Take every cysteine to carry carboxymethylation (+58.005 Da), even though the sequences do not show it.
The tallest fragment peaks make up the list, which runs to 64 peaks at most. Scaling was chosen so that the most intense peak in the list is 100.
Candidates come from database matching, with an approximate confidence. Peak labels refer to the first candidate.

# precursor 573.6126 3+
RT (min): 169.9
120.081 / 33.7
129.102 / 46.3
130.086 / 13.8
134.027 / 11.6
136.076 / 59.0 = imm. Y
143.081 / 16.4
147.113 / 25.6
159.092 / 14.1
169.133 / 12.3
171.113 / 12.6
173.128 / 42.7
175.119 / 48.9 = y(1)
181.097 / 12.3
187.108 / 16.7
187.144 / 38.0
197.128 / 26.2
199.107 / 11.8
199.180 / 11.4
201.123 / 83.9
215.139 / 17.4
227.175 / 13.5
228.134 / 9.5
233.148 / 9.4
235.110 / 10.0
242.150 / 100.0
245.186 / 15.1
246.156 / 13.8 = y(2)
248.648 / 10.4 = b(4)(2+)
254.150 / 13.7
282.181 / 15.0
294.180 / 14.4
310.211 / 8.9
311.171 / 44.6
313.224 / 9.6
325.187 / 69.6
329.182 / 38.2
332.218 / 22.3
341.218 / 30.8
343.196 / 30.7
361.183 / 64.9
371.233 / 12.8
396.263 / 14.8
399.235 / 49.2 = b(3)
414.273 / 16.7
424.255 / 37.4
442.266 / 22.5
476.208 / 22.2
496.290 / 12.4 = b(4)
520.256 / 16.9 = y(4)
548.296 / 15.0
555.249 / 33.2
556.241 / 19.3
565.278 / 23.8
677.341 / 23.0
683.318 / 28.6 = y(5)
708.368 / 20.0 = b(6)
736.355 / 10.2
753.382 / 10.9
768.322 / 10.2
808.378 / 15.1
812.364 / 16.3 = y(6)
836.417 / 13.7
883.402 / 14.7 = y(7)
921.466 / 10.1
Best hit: RELPPDQAEYCIAR - secure, 99%
Calculated mass: 1717.8094 Da; Error: +3.8 ppm; Explained intensity: 19%; Cleavages seen: 9 of 13; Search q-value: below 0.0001; Precursor neutral mass: 1717.816 Da; Order taken from the database: R1-L3, P5-D6, C11-I12

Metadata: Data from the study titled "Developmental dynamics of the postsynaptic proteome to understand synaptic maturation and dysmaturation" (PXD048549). Organisms in this study: Callithrix jacchus and Mus musculus. The study tracks how the protein composition of the postsynaptic density changes during brain development in mice (2 to 12 weeks) and common marmosets (0 to 24 months) using label-free proteomics of purified postsynaptic density fractions. This dataset holds a single marmoset brain run, so it supports no within-dataset comparison. Sample details: health: normal; time: adult; extract: postsynaptic density fraction. The peptides result from digestion with trypsin. Recorded with HCD fragmentation (instrument: Q Exactive HF-X).